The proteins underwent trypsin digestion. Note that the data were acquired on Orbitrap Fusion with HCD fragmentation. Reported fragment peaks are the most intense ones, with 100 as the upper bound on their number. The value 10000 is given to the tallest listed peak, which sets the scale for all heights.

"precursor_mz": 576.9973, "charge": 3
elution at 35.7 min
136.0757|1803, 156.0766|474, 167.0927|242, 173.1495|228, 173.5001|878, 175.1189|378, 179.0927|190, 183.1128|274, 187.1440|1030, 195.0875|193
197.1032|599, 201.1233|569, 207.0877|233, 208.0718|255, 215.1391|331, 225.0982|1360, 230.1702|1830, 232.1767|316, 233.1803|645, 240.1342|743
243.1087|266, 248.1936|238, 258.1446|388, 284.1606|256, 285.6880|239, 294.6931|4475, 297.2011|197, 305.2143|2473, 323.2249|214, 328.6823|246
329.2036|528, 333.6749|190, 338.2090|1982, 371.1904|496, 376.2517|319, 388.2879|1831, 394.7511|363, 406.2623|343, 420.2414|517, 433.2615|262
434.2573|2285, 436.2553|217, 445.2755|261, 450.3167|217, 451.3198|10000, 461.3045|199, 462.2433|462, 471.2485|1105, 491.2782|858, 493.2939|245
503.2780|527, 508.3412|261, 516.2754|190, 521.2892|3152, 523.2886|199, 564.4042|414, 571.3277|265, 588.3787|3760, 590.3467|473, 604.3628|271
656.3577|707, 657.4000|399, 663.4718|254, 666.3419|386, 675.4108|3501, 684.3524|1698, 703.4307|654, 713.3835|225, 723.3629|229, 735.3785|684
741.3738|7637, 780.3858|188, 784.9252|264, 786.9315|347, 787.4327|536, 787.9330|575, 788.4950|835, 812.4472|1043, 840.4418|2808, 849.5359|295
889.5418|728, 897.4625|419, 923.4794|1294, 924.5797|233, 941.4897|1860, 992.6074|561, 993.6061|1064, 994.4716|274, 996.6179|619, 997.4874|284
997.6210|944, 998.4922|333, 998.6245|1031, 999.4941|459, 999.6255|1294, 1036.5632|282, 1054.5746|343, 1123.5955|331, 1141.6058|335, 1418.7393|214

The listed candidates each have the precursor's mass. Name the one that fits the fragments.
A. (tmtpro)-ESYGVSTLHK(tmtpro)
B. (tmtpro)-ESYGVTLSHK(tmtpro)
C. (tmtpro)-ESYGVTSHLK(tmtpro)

Answer: B, (tmtpro)-ESYGVTLSHK(tmtpro). b and y ions matched to peaks: 11 for A, 17 for B and 12 for C.

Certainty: high, 99%
Peak assignments: 451.3198 [y1]; 741.3738 [b4]; 294.6931 [y2^2]; 588.3787 [y2]; 675.4108 [y3]; 521.2892 [b2]; 840.4418 [b5]; 305.2143 [cleaved tag]; 434.2573 [b1]; 338.2090 [y3^2]; 941.4897 [b6]; 136.0757 [Y immonium]; 684.3524 [b3]; 225.0982 [internal SH]; 923.4794 [b6-18]; 812.4472 [a5]; 187.1440 [internal TL-28]; 788.4950 [y4]; 240.1342 [internal GVT-18]; 889.5418 [y5]; 656.3577 [a3]; 197.1032 [internal SH-28]; 201.1233 [internal VT]; 329.2036 [y3-18^2]; 503.2780 [b2-18]; 657.4000 [y3-18]; 258.1446 [internal GVT]; 666.3419 [b3-18]; 394.7511 [y4^2]; 1054.5746 [b7]; 406.2623 [a1]; 1141.6058 [b8]; 215.1391 [internal TL]; 1123.5955 [b8-18]; 1036.5632 [b7-18]; 183.1128 [internal VT-18]; 571.3277 [prec-17^3]; 445.2755 [y5^2]; 493.2939 [a2]; 207.0877 [internal SH-18]; 723.3629 [b4-18]; 713.3835 [a4]